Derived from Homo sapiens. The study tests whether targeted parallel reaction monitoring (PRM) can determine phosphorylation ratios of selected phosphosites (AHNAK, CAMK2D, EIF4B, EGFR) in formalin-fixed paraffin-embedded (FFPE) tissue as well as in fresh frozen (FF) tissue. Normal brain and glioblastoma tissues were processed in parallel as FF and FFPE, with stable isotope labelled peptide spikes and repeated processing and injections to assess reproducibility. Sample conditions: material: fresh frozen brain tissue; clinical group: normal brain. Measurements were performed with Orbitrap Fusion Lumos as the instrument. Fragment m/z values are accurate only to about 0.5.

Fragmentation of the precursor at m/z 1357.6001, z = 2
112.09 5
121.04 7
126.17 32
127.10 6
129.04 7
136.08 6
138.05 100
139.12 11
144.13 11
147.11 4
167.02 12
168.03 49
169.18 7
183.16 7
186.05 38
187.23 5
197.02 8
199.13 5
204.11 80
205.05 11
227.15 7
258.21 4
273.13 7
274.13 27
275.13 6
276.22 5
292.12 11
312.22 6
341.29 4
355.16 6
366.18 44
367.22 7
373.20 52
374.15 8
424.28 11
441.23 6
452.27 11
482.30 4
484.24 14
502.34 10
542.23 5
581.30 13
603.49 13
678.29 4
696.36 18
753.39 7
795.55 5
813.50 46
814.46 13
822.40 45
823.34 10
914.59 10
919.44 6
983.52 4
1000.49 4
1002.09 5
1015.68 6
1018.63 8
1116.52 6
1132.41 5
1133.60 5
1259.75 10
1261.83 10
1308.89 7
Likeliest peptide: VTNHEDGS[+79.9663]PVNEPNETTPLTEPEK
ID confidence: 65%
Alternatives: VTNHEDGSPVNEPNETT[+79.9663]PLTEPEK, probability 20%; VTNHEDGSPVNEPNET[+79.9663]TPLTEPEK, probability 10%
The doubt is over which residue is modified.
From protein: Neural cell adhesion molecule 2 (NCAM2, O15394)
Protein's organism: Homo sapiens
Labelled peaks, assuming the first: [(147.11, "y_1"), (183.16, "b_2-H2O"), (258.21, "y_2-H2O"), (276.22, "y_2"), (355.16, "y_3-H2O"), (373.20, "y_3"), (374.15, "y_3 13C"), (424.28, "a_4"), (452.27, "b_4"), (484.24, "y_4-H2O"), (502.34, "y_4"), (581.30, "b_5"), (603.49, "y_5"), (696.36, "b_6"), (753.39, "b_7"), (795.55, "y_7-H2O"), (813.50, "y_7"), (814.46, "y_7 13C"), (822.40, "b_8-H3PO4"), (823.34, "b_8-H3PO4 13C"), (914.59, "y_8"), (919.44, "b_9-H3PO4"), (1000.49, "b_9-NH3"), (1015.68, "y_9"), (1116.52, "b_10")]